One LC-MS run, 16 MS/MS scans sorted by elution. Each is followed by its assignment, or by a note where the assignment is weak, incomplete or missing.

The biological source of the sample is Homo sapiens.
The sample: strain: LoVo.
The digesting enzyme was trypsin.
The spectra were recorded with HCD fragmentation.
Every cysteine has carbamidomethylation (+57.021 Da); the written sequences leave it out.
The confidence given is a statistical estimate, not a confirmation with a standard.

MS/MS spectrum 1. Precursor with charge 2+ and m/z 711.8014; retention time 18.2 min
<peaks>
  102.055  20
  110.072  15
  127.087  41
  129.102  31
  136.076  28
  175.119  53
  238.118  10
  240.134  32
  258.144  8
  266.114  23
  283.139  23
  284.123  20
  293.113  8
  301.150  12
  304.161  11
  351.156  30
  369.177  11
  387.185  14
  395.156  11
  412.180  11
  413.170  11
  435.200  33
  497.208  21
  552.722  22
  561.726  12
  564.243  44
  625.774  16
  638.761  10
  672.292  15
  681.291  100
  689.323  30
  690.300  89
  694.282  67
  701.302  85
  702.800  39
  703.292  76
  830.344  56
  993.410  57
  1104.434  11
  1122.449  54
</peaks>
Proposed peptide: [+43.0058]-EKEYEHEMER
Match probability: 99%
Could also be: -
Peak labels:
immonium E: 102.055
immonium H: 110.072
immonium Y: 136.076
y1: 175.119
KE-H2O internal: 240.134
KE internal: 258.144
b2-H2O: 283.139
b2-NH3: 284.123
EY internal: 293.113
b2: 301.150
y2: 304.161
y5^2: 351.156
b3-H2O: 412.180
b3-NH3: 413.170
y3: 435.200
y7^2: 497.208
y8-H2O^2: 552.722
y8^2: 561.726
y4: 564.243
y9^2: 625.774
y5: 701.302
prec-H2O^2: 702.800
prec-NH3^2: 703.292
y6: 830.344
y7: 993.410
y8-H2O: 1104.434
y8: 1122.449

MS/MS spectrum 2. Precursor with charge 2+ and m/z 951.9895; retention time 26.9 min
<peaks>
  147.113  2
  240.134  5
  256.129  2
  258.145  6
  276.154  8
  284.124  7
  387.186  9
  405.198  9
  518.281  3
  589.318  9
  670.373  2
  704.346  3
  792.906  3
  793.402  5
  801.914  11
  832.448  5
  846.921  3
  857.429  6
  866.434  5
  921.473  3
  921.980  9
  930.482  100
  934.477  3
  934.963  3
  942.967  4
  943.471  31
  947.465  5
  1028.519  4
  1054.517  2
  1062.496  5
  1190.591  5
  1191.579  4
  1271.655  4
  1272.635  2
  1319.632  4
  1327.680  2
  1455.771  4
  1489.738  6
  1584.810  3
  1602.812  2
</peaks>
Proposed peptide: [+43.0058]-KELGLEKDDKDAIEEK
Match probability: 99%
Could also be: -
Peak labels:
y1: 147.113
y2-H2O: 258.145
y2: 276.154
b2-NH3: 284.124
y3-H2O: 387.186
y3: 405.198
y4: 518.281
y5: 589.318
y6: 704.346
y14-H2O^2: 792.906
y14-NH3^2: 793.402
y14^2: 801.914
y7: 832.448
y15-H2O^2: 857.429
y15^2: 866.434
prec-NH3^2: 943.471
y8: 947.465
y9: 1062.496
y10: 1190.591
y11: 1319.632
y13: 1489.738
y14-H2O: 1584.810
y14: 1602.812

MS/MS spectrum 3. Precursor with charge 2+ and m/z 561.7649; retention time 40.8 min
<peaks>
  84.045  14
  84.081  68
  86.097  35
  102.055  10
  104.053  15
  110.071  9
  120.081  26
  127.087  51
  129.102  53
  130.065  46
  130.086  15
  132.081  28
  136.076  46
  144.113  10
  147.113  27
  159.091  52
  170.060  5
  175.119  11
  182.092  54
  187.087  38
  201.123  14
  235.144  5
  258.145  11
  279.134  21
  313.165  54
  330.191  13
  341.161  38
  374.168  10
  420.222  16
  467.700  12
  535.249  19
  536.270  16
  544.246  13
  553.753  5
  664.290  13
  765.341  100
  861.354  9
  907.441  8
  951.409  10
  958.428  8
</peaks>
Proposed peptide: [+43.0058]-KWTEDSWK
Match probability: 98%
Could also be: -
Peak labels:
immonium E-H2O: 84.045
immonium K-NH3: 84.081
immonium E: 102.055
y1-H2O: 129.102
y1-NH3: 130.086
a1: 144.113
y1: 147.113
immonium W: 159.091
a2: 330.191
b2-NH3: 341.161
y6-H2O^2: 374.168
y3: 420.222
y7-NH3^2: 467.700
y4: 535.249
y5: 664.290
y6: 765.341
y7: 951.409

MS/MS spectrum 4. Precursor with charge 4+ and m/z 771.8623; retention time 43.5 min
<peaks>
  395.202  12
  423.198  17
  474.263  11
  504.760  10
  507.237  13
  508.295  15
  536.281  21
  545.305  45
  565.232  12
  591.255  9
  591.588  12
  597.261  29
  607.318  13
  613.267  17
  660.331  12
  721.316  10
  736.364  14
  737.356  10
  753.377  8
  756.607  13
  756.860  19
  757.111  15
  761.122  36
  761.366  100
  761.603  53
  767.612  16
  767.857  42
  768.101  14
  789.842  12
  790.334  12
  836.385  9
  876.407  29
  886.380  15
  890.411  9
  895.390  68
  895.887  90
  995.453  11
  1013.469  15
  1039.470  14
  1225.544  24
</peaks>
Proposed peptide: LGDHLAEK[+43.0058]TSSLPNHSEPDHDTDAGLER
Match probability: 90%
Could also be: [+43.0058]-LGDHLAEKTSSLPNHSEPDHDTDAGLER (prob. 10%)
Same sequence; the site is what is uncertain.
Peak labels for the first candidate:
a4: 395.202
b4: 423.198
y4: 474.263
b9^2: 504.760
y9^2: 507.237
b5: 536.281
y5: 545.305
y16^3: 597.261
b6: 607.318
y11^2: 613.267
y6: 660.331
y13^2: 721.316
b7: 736.364
y7: 761.366
prec-NH3^4: 767.612
prec-NH3^4 isotope: 767.857
prec-NH3^4 2nd isotope: 768.101
y14^2: 789.842
y8: 876.407
y16-H2O^2: 886.380
y16^2: 895.390
y16^2 isotope: 895.887
y18^2: 995.453
y9: 1013.469
y11: 1225.544

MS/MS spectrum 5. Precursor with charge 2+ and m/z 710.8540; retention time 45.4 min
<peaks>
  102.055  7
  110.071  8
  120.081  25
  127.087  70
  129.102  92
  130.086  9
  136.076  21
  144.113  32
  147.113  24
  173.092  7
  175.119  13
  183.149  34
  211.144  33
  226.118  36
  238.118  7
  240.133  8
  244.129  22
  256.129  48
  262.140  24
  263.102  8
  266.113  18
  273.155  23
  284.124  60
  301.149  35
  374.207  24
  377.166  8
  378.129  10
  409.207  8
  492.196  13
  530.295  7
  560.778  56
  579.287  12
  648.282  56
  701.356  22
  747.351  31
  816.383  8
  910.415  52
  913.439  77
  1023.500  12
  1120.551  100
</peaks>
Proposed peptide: [+43.0058]-KEPLYVGVDDDK
Match probability: 98%
Could also be: -
Peak labels:
immonium E: 102.055
y1-H2O: 129.102
y1-NH3: 130.086
immonium Y: 136.076
a1: 144.113
y1: 147.113
PL-CO internal: 183.149
PL internal: 211.144
y2-H2O: 244.129
y2: 262.140
a2: 273.155
b2-NH3: 284.124
b2: 301.149
PLY internal: 374.207
y3: 377.166
y4: 492.196
PLYVG internal: 530.295
y10^2: 560.778
y6: 648.282
y7: 747.351
y8: 910.415
y9: 1023.500
y10: 1120.551

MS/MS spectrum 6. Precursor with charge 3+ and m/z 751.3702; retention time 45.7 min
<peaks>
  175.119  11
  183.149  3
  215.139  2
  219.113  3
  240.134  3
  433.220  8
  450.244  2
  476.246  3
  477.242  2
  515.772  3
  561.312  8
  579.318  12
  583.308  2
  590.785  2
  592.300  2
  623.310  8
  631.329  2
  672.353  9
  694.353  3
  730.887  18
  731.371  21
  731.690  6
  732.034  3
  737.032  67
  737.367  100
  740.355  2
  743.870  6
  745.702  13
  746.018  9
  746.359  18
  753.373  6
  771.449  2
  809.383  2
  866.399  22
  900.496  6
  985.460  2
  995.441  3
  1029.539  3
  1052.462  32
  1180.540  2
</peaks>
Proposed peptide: RFEKPLEEK[+43.0058]GEGGEFSVDR
Match probability: 98%
Could also be: -
Peak labels:
y1: 175.119
b3: 433.220
y4: 476.246
b4: 561.312
b9-NH3^2: 592.300
y5: 623.310
prec-NH3^3: 745.702
b6: 771.449
y7: 809.383
y8: 866.399
b7: 900.496
y9: 995.441
b8: 1029.539
y10: 1052.462

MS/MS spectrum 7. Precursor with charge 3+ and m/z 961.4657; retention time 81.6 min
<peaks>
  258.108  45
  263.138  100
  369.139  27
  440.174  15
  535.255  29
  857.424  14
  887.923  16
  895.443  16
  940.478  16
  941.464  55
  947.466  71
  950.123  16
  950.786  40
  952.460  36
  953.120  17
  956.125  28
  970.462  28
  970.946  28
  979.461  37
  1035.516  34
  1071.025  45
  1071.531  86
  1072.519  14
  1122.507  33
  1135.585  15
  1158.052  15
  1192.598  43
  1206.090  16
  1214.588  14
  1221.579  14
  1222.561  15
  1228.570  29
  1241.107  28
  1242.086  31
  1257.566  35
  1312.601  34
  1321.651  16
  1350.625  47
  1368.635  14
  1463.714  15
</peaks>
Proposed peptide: EAGEANK[+42.0106]AIQDHLLEVEQSKDQMEK
Match probability: 85%
Could also be: [+42.0106]-EAGEANKAIQDHLLEVEQSKDQMEK (prob. 5%)
Same sequence; the site is what is uncertain.
Peak labels for the first candidate:
b3: 258.108
b4-H2O: 369.139
b5-H2O: 440.174
y4: 535.255
y14^2: 857.424
y16-NH3^2: 970.462
y17^2: 1035.516
y18^2: 1071.025
y18^2 isotope: 1071.531
y9: 1122.507
y10: 1221.579
y11: 1350.625
b24^2: 1368.635
y12: 1463.714

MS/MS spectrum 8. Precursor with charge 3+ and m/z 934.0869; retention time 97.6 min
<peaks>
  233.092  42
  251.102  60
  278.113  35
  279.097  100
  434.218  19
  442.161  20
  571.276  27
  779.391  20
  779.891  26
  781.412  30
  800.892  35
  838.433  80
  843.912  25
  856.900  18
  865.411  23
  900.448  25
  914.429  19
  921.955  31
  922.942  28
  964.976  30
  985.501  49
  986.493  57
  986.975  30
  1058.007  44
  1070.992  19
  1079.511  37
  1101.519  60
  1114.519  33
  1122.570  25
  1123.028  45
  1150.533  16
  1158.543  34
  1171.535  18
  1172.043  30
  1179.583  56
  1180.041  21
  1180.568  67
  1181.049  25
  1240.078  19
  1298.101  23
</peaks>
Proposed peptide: [+43.0058]-YDYNSGEELESYKGHFGPIHCVR
Match probability: 95%
Could also be: -
Peak labels:
y3: 434.218
y4: 571.276
y13^2: 779.391
y13^2 isotope: 779.891
y6: 781.412
y7: 838.433
y14^2: 843.912
y15^2: 900.448
y16^2: 964.976
y8: 985.501
y18^2: 1058.007
y19^2: 1101.519
y9: 1122.570
y20^2: 1158.543
y10: 1179.583
y21^2: 1240.078

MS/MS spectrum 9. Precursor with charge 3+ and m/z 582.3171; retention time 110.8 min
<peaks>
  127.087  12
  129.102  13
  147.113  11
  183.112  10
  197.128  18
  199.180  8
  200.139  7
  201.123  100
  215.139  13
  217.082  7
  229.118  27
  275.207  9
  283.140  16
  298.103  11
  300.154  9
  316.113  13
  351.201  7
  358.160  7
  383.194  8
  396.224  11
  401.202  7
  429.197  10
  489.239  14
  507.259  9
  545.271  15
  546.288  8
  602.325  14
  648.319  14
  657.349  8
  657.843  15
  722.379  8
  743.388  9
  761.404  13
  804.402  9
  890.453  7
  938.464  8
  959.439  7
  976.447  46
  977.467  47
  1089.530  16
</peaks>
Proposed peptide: [+43.0058]-EIKQLLSELDEEKK
Match probability: 99%
Could also be: -
Peak labels:
y1-H2O: 129.102
y1: 147.113
y2: 275.207
ELD internal: 358.160
b3-H2O: 396.224
y8^2: 489.239
y10^2: 602.325
y5: 648.319
y11-H2O^2: 657.349
y11-NH3^2: 657.843
y6-H2O: 743.388
y6: 761.404
y7: 890.453

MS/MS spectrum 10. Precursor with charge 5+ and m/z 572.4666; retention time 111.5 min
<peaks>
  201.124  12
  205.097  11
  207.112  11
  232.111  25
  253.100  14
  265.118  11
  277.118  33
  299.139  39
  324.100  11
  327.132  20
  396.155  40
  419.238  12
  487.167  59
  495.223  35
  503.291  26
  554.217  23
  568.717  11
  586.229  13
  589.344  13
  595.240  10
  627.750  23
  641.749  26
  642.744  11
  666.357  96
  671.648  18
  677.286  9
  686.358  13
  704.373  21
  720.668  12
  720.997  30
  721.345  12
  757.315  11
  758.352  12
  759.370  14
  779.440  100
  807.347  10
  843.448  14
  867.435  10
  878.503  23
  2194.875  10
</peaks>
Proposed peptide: YYCVLFNDEHHSYDHVIYSLQR
Match probability: 90%
Could also be: -
Peak labels:
SL internal: 201.124
a2: 299.139
YC internal: 324.100
b2: 327.132
b3: 487.167
y4: 503.291
b4: 586.229
y5: 666.357
y16^3: 671.648
y17^3: 720.668
y17^3 isotope: 720.997
y18^3: 758.352
y12^2: 759.370
y6: 779.440
y7: 878.503

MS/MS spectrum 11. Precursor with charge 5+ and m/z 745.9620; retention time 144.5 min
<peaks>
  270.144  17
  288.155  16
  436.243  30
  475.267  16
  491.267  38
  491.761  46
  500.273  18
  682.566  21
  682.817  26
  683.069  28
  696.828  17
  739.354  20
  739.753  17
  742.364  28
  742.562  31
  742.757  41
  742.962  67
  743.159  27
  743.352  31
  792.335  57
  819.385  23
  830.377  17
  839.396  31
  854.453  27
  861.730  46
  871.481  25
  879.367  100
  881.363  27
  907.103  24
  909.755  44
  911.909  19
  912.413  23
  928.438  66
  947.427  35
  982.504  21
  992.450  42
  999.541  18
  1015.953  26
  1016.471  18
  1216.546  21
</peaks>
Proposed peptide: QLIHIEHQPN[+0.9840]GGASVIHAYSNELSHLSPMEMER
Match probability: 90%
Could also be: -
Peak labels:
b7^2: 436.243
b4-NH3: 475.267
b8-H2O^2: 491.267
b8-NH3^2: 491.761
b8^2: 500.273
b14^2: 742.364
prec-NH3^5: 742.562
prec-NH3^5 isotope: 742.757
prec-NH3^5 2nd isotope: 742.962
prec-NH3^5 3rd isotope: 743.159
y6: 792.335
y14^2: 830.377
b7-NH3: 854.453
b7: 871.481
y7: 879.367
y25^3: 909.755
y15^2: 911.909
y15^2 isotope: 912.413
y16^2: 947.427
b8-NH3: 982.504
y8: 992.450
b8: 999.541
y17^2: 1015.953
y10: 1216.546

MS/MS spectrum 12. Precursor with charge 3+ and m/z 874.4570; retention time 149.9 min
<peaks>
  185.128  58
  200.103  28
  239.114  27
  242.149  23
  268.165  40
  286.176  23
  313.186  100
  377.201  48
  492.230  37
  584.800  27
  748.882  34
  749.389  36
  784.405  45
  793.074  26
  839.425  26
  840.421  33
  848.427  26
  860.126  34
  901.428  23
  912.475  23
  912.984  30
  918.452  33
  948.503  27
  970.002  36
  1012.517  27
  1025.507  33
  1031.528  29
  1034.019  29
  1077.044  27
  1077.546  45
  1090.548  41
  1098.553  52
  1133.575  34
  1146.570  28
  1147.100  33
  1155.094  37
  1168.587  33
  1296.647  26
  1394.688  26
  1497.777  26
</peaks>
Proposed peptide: [+43.0058]-LAQLEEAKQASIQHIQNAIDTEK
Match probability: 60%
Could also be: LAQLEEAK[+43.0058]QASIQHIQNAIDTEK (prob. 40%)
Same sequence; the site is what is uncertain.
Peak labels for the first candidate:
AQL internal: 313.186
y3: 377.201
y4: 492.230
y10^2: 584.800
y13^2: 748.882
y13^2 isotope: 749.389
y14^2: 784.405
y15-H2O^2: 839.425
y15^2: 848.427
y8-NH3: 901.428
y16^2: 912.475
y16^2 isotope: 912.984
y8: 918.452
y18^2: 1012.517
y9: 1031.528
y19^2: 1077.044
y19^2 isotope: 1077.546
y20^2: 1133.575
y10: 1168.587
y11: 1296.647

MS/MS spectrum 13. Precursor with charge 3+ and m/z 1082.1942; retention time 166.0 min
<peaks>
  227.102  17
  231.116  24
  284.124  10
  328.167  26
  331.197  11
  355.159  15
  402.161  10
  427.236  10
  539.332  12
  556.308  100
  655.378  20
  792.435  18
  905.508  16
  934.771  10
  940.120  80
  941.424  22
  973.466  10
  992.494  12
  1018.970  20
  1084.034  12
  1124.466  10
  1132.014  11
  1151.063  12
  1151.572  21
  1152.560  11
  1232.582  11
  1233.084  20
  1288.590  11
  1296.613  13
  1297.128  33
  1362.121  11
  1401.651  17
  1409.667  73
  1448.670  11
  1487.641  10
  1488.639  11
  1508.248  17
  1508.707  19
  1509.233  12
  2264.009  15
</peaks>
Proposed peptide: MVPVPEGAYGNFFEEHCYVILHVPQSPK
Match probability: 90%
Could also be: -
Peak labels:
PE internal: 227.102
b2: 231.116
PEG internal: 284.124
b3: 328.167
y3: 331.197
PEGA internal: 355.159
b4: 427.236
y5: 556.308
y6: 655.378
y7: 792.435
y8: 905.508
y19^2: 1151.063
y19^2 isotope: 1151.572
y20^2: 1232.582
y20^2 isotope: 1233.084
y22^2: 1296.613
b13: 1409.667
b25-H2O^2: 1448.670

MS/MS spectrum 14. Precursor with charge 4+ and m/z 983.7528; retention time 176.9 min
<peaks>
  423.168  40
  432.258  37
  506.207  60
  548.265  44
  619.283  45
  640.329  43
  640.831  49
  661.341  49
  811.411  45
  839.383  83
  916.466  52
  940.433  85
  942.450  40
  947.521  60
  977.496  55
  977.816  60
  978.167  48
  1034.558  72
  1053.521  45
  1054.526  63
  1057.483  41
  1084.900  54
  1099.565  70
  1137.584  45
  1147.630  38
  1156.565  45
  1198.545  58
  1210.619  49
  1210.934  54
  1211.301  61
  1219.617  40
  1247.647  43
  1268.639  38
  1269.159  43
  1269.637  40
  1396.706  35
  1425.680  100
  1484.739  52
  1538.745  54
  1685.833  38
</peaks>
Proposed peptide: CVYTIPAHQNLVTGVK[+43.0058]FEPIHGNFLLTGAYDNTAK
Match probability: 90%
Could also be: -
Peak labels:
b3: 423.168
b4-H2O: 506.207
y5: 548.265
b5-H2O: 619.283
PAHQNL internal: 661.341
y15^2: 811.411
y8: 839.383
y17^2: 916.466
y9: 940.433
b8: 942.450
b17-H2O^2: 977.496
y10: 1053.521
y19^2: 1054.526
b19^2: 1099.565
y23^2: 1268.639
b12: 1396.706
y14: 1484.739

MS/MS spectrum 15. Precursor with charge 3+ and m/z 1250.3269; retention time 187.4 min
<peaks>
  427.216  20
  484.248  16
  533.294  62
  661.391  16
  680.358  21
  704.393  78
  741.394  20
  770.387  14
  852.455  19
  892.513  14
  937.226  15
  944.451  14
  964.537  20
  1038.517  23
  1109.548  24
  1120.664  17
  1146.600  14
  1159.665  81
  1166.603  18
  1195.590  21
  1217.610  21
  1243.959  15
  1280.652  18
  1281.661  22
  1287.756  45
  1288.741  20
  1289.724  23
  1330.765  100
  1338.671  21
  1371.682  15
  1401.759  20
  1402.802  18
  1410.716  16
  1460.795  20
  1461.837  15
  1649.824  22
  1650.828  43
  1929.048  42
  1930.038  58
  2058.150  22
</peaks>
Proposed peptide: [+43.0058]-KNQQLKEPEAAGPVGTEPTVETLEPLGVLFPSTTK
Match probability: 60%
Could also be: another sequence or form (prob. 40%)
Peak labels:
EPTV internal: 427.216
NQQL internal: 484.248
y5: 533.294
y6: 680.358
y8: 892.513
y11: 1159.665
b11: 1280.652
b11 isotope: 1281.661
y28-NH3^2: 1410.716
y18: 1929.048
y18 isotope: 1930.038

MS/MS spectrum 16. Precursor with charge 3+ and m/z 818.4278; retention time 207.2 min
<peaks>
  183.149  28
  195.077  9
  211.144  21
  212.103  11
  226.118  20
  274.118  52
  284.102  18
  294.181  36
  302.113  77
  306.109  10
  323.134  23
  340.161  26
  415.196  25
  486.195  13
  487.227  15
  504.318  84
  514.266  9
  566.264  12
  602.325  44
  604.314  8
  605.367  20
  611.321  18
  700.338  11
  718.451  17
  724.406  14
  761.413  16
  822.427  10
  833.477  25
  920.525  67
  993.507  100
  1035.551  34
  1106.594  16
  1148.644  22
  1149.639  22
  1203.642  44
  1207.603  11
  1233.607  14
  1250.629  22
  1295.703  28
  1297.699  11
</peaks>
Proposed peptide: DWIVK[+43.0058]HVNTNPLCDLTPIFK
Match probability: 99%
Could also be: -
Peak labels:
PL-CO internal: 183.149
PL internal: 211.144
NP internal: 212.103
a2: 274.118
b2-H2O: 284.102
y2: 294.181
b2: 302.113
b3: 415.196
y4: 504.318
b4: 514.266
y10^2: 602.325
y5: 605.367
PLCDLT internal: 700.338
y6: 718.451
b6: 822.427
y7: 833.477
y8: 993.507
y9: 1106.594
y10: 1203.642
b10-NH3: 1233.607
b10: 1250.629